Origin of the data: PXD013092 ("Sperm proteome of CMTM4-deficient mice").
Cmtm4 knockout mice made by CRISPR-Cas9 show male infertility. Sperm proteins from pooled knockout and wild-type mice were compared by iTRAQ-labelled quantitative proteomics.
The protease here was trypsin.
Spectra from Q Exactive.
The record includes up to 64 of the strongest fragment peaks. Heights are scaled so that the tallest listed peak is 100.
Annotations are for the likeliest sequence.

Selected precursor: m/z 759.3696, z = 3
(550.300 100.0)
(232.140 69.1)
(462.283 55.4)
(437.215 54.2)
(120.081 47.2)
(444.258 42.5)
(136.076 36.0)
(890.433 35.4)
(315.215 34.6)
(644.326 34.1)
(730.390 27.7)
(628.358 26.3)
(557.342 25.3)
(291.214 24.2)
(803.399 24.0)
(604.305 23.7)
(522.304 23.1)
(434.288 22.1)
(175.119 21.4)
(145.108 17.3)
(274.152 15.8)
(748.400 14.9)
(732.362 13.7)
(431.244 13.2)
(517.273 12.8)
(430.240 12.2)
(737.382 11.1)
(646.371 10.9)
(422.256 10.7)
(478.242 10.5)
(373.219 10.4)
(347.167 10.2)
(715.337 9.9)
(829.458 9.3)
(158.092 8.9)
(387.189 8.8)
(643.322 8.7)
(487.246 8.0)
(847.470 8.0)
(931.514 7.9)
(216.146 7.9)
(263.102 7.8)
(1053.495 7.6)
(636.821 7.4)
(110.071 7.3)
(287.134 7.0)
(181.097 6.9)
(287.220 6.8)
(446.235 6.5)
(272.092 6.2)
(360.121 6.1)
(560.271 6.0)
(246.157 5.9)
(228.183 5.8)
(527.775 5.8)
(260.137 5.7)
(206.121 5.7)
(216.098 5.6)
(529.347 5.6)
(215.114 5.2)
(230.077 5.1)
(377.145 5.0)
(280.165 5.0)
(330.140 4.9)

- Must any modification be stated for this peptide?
  Yes, specifically an iTRAQ 4-plex tag on the N-terminus.

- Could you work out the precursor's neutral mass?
  2275.087 Da, where the mass equals 3 times (m/z − 1.00728).

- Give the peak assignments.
  y1 175.119, y2 232.140, y3 347.167, y4 446.235, y5 517.273, y6 604.305, y7 732.362, y8 803.399, y9 890.433, y10 1053.495, b1 274.152, b2 437.215, b3 550.300, b5 748.400, b6 847.470, y1-17 158.092, y2-17 215.114, y3-17 330.140, y7-17 715.337, b5-18 730.390, b6-18 829.458, a1 246.157, a3 522.304, int(QS) 216.098, int(DN) 230.077, int(FD) 263.102, int(SAQ) 287.134, int(FDN) 377.145, int(PTVFD) 560.271, immonium F 120.081, immonium Y 136.076, tag ion 145.108

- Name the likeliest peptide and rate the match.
  (+144.10)-EYIPTVFDNYSAQSAVDGR (prob. 0.99)

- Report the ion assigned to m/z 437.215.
  The identity of the m/z 437.215 peak is b2: the first 2 residues (EY), charge 1+.

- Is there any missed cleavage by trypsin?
  None were missed.